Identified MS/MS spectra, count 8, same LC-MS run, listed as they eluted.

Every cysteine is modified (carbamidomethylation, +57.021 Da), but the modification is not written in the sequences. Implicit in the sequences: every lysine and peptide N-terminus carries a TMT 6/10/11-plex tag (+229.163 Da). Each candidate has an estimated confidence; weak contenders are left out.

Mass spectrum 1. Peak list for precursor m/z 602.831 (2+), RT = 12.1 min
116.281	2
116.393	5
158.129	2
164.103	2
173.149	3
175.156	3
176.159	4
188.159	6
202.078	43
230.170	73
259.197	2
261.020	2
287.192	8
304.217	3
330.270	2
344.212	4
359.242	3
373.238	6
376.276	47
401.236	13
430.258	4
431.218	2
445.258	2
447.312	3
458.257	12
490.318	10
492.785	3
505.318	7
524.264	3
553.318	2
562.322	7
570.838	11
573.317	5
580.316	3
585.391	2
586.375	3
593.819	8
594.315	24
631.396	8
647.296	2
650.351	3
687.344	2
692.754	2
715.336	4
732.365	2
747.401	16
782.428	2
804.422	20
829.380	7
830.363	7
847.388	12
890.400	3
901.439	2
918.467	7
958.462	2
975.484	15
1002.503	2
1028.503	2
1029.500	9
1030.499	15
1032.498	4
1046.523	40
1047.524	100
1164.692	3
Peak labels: [(230.170, "cleaved tag"), (259.197, "a(1)"), (287.192, "b(1)"), (373.238, "a(2)"), (376.276, "y(1)"), (401.236, "b(2)"), (430.258, "a(3)"), (458.257, "b(3)"), (490.318, "y(2)"), (593.819, "p-H2O²⁺"), (594.315, "p-NH3²⁺"), (650.351, "y(3)"), (687.344, "a(5)"), (715.336, "b(5)"), (747.401, "y(4)"), (804.422, "y(5)"), (829.380, "b(6)"), (901.439, "y(6)-NH3"), (918.467, "y(6)")]
Candidate peptides:
* GNGPCNK [0.99]

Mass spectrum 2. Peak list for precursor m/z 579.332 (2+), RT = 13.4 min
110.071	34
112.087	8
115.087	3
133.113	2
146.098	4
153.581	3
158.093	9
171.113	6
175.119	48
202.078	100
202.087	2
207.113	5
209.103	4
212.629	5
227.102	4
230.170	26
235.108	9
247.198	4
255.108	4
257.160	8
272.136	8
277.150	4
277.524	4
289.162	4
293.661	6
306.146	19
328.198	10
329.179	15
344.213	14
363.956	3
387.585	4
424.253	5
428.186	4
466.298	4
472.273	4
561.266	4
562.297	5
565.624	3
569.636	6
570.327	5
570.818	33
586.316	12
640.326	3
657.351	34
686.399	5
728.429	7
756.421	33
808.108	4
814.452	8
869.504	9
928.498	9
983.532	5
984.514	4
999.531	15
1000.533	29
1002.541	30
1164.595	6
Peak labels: [(112.087, "imm. R-NH3"), (158.093, "y(1)-NH3"), (175.119, "y(1)"), (230.170, "cleaved tag"), (272.136, "y(2)-NH3"), (289.162, "y(2)"), (344.213, "b(1)"), (472.273, "b(2)"), (570.327, "p-H2O²⁺"), (570.818, "p-NH3²⁺"), (586.316, "b(3)"), (640.326, "b(4)-NH3"), (657.351, "b(4)"), (686.399, "y(6)"), (728.429, "a(5)"), (756.421, "b(5)"), (814.452, "y(7)"), (869.504, "b(6)")]
Candidate peptides:
* NQNAVINR [0.99]

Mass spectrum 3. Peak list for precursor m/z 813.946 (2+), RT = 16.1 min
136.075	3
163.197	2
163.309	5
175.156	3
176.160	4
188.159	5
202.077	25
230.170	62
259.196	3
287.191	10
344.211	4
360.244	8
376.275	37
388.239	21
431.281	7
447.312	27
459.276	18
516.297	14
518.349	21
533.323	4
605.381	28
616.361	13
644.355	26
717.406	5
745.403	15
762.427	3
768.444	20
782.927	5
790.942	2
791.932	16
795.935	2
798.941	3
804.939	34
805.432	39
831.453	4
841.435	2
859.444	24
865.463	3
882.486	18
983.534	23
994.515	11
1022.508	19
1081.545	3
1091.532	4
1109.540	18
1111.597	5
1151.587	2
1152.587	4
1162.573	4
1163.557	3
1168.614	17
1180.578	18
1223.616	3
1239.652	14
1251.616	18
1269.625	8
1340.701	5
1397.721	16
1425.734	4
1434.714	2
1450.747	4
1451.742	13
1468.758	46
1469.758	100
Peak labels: [(136.075, "imm. Y"), (230.170, "cleaved tag"), (259.196, "a(1)"), (287.191, "b(1)"), (360.244, "a(2)"), (376.275, "y(1)"), (388.239, "b(2)"), (431.281, "a(3)"), (447.312, "y(2)"), (459.276, "b(3)"), (516.297, "b(4)"), (518.349, "y(3)"), (605.381, "y(4)"), (616.361, "a(5)"), (644.355, "b(5)"), (717.406, "a(6)"), (745.403, "b(6)"), (768.444, "y(5)"), (804.939, "p-H2O²⁺"), (805.432, "p-NH3²⁺"), (831.453, "a(7)"), (841.435, "b(7)-H2O"), (859.444, "b(7)"), (865.463, "y(6)-NH3"), (882.486, "y(6)"), (983.534, "y(7)"), (994.515, "a(8)"), (1022.508, "b(8)"), (1081.545, "a(9)"), (1091.532, "b(9)-H2O"), (1109.540, "b(9)"), (1111.597, "y(8)"), (1151.587, "y(9)-NH3"), (1152.587, "a(10)"), (1162.573, "b(10)-H2O"), (1163.557, "b(10)-NH3"), (1168.614, "y(9)"), (1180.578, "b(10)"), (1223.616, "a(11)"), (1239.652, "y(10)"), (1251.616, "b(11)"), (1340.701, "y(11)")]
Candidate peptides:
* GTAGQTNYSAAK [0.99]

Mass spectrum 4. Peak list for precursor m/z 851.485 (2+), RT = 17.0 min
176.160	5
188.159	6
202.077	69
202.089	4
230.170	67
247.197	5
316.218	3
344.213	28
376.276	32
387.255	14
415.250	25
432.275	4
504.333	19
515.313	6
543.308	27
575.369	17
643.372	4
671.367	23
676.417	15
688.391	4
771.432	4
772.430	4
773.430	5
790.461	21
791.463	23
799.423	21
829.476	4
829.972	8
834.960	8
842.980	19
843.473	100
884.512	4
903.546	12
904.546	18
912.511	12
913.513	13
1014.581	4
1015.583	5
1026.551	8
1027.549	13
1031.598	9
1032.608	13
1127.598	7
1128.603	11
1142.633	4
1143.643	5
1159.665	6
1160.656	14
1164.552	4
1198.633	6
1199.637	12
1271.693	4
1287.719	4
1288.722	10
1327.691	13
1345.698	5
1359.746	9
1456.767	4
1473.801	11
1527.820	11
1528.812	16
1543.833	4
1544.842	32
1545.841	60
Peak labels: [(230.170, "cleaved tag"), (316.218, "a(1)"), (344.213, "b(1)"), (376.276, "y(1)"), (387.255, "a(2)"), (415.250, "b(2)"), (504.333, "y(2)"), (515.313, "a(3)"), (543.308, "b(3)"), (575.369, "y(3)"), (643.372, "a(4)"), (671.367, "b(4)"), (676.417, "y(4)"), (771.432, "a(5)"), (772.430, "a(5) M+1"), (773.430, "y(5)-NH3"), (790.461, "y(5)"), (799.423, "b(5)"), (884.512, "a(6)"), (903.546, "y(6)"), (912.511, "b(6)"), (913.513, "b(6) M+1"), (1014.581, "y(7)-NH3"), (1015.583, "y(7)-NH3 M+1"), (1026.551, "b(7)"), (1031.598, "y(7)"), (1127.598, "b(8)"), (1142.633, "y(8)-NH3"), (1143.643, "y(8)-NH3 M+1"), (1159.665, "y(8)"), (1198.633, "b(9)"), (1287.719, "y(9)")]
Candidate peptides:
* NAQQQLNTAQK [0.99]

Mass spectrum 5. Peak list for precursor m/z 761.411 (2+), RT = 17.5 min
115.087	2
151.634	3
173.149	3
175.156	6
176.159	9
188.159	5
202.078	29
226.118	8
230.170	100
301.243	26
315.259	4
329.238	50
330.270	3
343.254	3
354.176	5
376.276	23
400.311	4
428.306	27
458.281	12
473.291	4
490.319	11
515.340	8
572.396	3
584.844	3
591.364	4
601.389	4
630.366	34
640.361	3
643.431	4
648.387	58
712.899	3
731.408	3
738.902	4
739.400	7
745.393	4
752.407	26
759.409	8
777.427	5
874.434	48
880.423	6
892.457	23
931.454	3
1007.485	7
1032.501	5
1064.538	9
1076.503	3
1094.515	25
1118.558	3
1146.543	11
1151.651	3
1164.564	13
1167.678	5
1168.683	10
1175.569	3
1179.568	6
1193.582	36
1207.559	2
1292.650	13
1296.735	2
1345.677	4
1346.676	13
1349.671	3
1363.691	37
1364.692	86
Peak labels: [(230.170, "cleaved tag"), (315.259, "a(1)"), (343.254, "b(1)"), (376.276, "y(1)"), (458.281, "b(2)"), (745.393, "b(5)"), (752.407, "p-H2O²⁺"), (777.427, "y(5)"), (1064.538, "y(8)"), (1118.558, "a(9)"), (1146.543, "b(9)"), (1179.568, "y(9)")]
Candidate peptides:
* IDGTEGSQEK [0.90]

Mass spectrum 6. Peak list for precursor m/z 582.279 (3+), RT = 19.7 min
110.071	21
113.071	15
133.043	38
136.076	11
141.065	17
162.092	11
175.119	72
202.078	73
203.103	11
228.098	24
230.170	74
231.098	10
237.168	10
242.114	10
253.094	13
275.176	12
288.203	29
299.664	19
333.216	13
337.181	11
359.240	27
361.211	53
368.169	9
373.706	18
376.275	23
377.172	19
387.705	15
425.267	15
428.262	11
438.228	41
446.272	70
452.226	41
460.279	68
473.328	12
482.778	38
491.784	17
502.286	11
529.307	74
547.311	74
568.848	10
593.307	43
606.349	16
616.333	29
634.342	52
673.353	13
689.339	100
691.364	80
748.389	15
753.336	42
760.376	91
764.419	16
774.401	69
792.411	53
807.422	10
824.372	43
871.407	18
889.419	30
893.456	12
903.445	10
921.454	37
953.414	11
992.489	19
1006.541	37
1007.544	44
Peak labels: [(133.043, "imm. C(cam)"), (175.119, "y(1)"), (203.103, "internal TE-CO"), (230.170, "cleaved tag"), (231.098, "internal TE"), (288.203, "y(2)"), (333.216, "a(1)"), (359.240, "y(3)"), (361.211, "b(1)"), (368.169, "y(6)-H2O²⁺"), (377.172, "y(6)²⁺"), (428.262, "y(4)-H2O"), (446.272, "y(4)"), (460.279, "b(2)"), (529.307, "y(5)-CH4SO"), (547.311, "b(3)"), (593.307, "y(5)"), (606.349, "a(4)"), (616.333, "b(4)-H2O"), (634.342, "b(4)"), (673.353, "b(5)-H2O"), (689.339, "y(6)-CH4SO"), (691.364, "b(5)"), (753.336, "y(6)"), (760.376, "y(7)-CH4SO"), (764.419, "a(6)"), (774.401, "b(6)-H2O"), (792.411, "b(6)"), (824.372, "y(7)"), (889.419, "y(8)-CH4SO"), (893.456, "a(7)"), (903.445, "b(7)-H2O"), (921.454, "b(7)"), (953.414, "y(8)"), (992.489, "b(8)")]
Candidate peptides:
* MVSSGTEACM[Oxidation]SAIR [0.99]

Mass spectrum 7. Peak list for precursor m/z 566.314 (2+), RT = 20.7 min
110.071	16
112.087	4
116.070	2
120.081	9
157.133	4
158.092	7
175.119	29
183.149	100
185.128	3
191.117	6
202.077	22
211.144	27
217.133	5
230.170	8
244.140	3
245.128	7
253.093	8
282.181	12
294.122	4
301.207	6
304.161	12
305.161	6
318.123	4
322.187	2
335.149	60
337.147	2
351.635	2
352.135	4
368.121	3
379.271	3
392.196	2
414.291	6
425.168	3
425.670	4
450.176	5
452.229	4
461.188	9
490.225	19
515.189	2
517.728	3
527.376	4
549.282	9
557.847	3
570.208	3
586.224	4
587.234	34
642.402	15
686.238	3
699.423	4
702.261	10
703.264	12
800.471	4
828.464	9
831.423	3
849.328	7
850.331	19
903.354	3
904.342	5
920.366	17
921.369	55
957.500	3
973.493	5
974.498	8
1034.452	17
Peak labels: [(112.087, "imm. R-NH3"), (158.092, "y(1)-NH3"), (175.119, "y(1)"), (230.170, "cleaved tag"), (294.122, "y(5)-H2O²⁺"), (301.207, "b(1)"), (304.161, "y(2)"), (414.291, "b(2)"), (490.225, "y(4)"), (527.376, "b(3)"), (642.402, "b(4)"), (699.423, "b(5)"), (800.471, "a(6)"), (828.464, "b(6)"), (831.423, "y(7)"), (957.500, "b(7)")]
Candidate peptides:
* AILDGEER [0.99]

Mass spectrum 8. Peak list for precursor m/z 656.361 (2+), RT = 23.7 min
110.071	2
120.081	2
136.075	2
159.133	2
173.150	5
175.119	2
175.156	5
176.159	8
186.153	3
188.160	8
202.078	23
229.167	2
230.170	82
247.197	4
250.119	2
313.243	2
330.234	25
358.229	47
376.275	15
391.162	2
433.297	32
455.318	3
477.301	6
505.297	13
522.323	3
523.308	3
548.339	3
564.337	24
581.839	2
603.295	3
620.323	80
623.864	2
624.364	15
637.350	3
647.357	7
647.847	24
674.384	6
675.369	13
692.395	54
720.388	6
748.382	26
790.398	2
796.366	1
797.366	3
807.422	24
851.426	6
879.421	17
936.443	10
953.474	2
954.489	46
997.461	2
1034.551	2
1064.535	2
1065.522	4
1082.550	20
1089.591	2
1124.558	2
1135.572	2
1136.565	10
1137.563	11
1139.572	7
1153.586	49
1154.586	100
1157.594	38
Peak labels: [(120.081, "imm. F"), (230.170, "cleaved tag"), (330.234, "a(1)"), (358.229, "b(1)"), (376.275, "y(1)"), (391.162, "internal FDQ"), (433.297, "y(2)"), (477.301, "a(2)"), (505.297, "b(2)"), (564.337, "y(3)"), (603.295, "b(3)-NH3"), (620.323, "b(3)"), (647.357, "p-H2O²⁺"), (647.847, "p-NH3²⁺"), (674.384, "y(4)-H2O"), (675.369, "y(4)-NH3"), (692.395, "y(4)"), (720.388, "a(4)"), (748.382, "b(4)"), (790.398, "y(5)-NH3"), (807.422, "y(5)"), (851.426, "a(5)"), (879.421, "b(5)"), (936.443, "b(6)"), (954.489, "y(6)")]
Candidate peptides:
* QFDQMGK [0.99]

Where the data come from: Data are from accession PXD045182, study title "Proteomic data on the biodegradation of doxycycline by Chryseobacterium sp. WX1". The sample comes from Chryseobacterium sp. P567. The sample: strain: WX1; material: cells; time: 24 h; medium: doxycycline degradation medium. The protease used was trypsin. The mass spectrometer used was Orbitrap Exploris 480, with HCD as the fragmentation method.